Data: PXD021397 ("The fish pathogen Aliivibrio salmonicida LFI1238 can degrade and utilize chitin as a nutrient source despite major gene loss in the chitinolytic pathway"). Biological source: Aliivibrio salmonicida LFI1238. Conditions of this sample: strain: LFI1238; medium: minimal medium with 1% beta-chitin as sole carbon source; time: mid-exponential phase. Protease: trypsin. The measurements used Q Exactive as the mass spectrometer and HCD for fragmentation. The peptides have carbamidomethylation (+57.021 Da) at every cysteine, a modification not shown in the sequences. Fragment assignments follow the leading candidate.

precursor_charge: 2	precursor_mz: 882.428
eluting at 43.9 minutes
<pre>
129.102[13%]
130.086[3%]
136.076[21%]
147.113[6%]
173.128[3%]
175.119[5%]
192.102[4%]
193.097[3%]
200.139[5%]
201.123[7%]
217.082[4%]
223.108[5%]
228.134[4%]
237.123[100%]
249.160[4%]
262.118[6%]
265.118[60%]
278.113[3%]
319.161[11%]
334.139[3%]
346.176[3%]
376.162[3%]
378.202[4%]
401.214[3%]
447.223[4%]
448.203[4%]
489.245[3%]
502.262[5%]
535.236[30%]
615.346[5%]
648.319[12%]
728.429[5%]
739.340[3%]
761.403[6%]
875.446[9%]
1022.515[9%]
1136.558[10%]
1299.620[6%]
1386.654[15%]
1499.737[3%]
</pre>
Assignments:
ion	m/z
a2	237.123
b2	265.118
y5	535.236
imm(Y)	136.076
y12	1386.654
y1-H2O	129.102
y6	648.319
y3	319.161
y10	1136.558
y8	875.446
y9	1022.515
IS internal	201.123
y7	761.403
NF internal	262.118
y1	147.113
y11	1299.620
NL-CO internal	200.139
NL internal	228.134
b3	378.202
y4	448.203
b4-H2O	447.223
SE internal	217.082
YN internal	278.113
y1-NH3	130.086
y13	1499.737
NFNL internal	489.245
NFN internal	376.162
IS-CO internal	173.128
Peptide call: TYISYNFNLISEGDK, 0.99
Elemental formula: C80H118N18O27 | Share of listed intensity explained: 88% | Bonds covered: 12 of 14 | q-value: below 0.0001 | Measured neutral mass: 1762.841 Da